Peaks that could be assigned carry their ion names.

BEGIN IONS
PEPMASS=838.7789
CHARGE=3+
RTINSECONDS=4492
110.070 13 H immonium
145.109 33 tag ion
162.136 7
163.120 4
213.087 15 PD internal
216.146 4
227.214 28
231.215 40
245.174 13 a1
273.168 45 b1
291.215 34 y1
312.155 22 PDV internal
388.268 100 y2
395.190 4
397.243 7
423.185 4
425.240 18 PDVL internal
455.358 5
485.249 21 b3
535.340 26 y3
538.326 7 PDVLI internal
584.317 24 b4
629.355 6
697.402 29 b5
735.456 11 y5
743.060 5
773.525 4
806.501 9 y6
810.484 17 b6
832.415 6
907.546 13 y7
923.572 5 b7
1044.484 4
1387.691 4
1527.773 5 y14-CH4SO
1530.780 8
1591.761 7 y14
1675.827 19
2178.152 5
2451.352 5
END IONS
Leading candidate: [+144.1021]-QPDVLILGM[+15.9949]GNDGHTASIFPK[+144.1021]
Probability: 0.99
Modifications: an iTRAQ 4-plex tag on the N-terminus, oxidation on M9 and an iTRAQ 4-plex tag on K21; Formula: C106[13C]6H180N28[15N]2O33S; Calculated mass: 2513.3192 Da; Explained intensity: 73%; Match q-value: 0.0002; Protein's organism: Neisseria gonorrhoeae; Residues whose order the peaks leave open: P2-D3, G8-H14, S17-I18

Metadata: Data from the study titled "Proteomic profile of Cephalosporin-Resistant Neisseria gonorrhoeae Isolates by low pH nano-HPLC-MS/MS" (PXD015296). Organism(s): Neisseria gonorrhoeae. Experimental condition: material: cells; medium: GC agar; time: 20 h growth; extract: whole-cell lysate, tryptic peptides; itraq channels: reference strain ATCC 49226 (114) and three cephalosporin-resistant clinical isolates (115, 116, 117). The digest was prepared with trypsin. Data were collected on Q Exactive.